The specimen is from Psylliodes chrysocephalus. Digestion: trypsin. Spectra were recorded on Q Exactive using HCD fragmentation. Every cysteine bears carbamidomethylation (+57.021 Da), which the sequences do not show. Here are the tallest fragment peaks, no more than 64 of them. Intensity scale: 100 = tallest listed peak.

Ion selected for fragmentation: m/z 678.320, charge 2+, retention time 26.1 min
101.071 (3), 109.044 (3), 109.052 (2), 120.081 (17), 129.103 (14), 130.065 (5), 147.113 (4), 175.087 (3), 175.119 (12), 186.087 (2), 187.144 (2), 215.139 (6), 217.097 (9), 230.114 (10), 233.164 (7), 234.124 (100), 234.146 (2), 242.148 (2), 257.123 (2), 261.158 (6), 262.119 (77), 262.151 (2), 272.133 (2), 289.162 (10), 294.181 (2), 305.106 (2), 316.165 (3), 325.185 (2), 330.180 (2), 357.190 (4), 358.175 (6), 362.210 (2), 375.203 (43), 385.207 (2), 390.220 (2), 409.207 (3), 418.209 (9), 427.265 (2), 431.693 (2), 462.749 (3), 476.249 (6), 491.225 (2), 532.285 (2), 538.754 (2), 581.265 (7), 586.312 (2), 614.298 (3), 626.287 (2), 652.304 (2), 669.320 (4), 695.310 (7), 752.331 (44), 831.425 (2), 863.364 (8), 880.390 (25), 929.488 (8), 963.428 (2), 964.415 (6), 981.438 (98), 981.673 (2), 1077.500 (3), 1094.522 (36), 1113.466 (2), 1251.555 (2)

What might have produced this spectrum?
NFITQGNYENR, 99%

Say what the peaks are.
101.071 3 immonium Q
109.044 3 ?
109.052 2 ?
120.081 17 immonium F
129.103 14 ?
130.065 5 ?
147.113 4 ?
175.087 3 ?
175.119 12 y1
186.087 2 int(QG)
187.144 2 int(IT-CO)
215.139 6 int(IT)
217.097 9 ?
230.114 10 int(TQ)
233.164 7 int(FI-CO)
234.124 100 a2
234.146 2 ?
242.148 2 ?
257.123 2 ?
261.158 6 int(FI)
262.119 77 b2
262.151 2 ?
272.133 2 y2-NH3
289.162 10 y2
294.181 2 ?
305.106 2 ?
316.165 3 ?
325.185 2 ?
330.180 2 ?
357.190 4 b3-H2O
358.175 6 b3-NH3
362.210 2 int(FIT)
375.203 43 b3
385.207 2 ?
390.220 2 ?
409.207 3 ?
418.209 9 ?
427.265 2 ?
431.693 2 y7-H2O²⁺
462.749 3 ?
476.249 6 b4
491.225 2 y8²⁺
532.285 2 ?
538.754 2 y9-H2O²⁺
581.265 7 y4
586.312 2 ?
614.298 3 ?
626.287 2 ?
652.304 2 ?
669.320 4 precursor-H2O²⁺
695.310 7 y5
752.331 44 y6
831.425 2 ?
863.364 8 y7-NH3
880.390 25 y7
929.488 8 ?
963.428 2 y8-H2O
964.415 6 y8-NH3
981.438 98 y8
981.673 2 ?
1077.500 3 y9-NH3
1094.522 36 y9
1113.466 2 ?
1251.555 2 ?

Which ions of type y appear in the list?
y1, y2, y4, y5, y6, y7, y8 and y9.

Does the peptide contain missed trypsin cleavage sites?
Missed sites: 0.

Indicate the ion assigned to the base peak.
What appears at m/z 234.124 is a2, namely the first 2 residues (NF), charge 1+, minus CO.

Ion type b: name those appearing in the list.
b2, b3 and b4.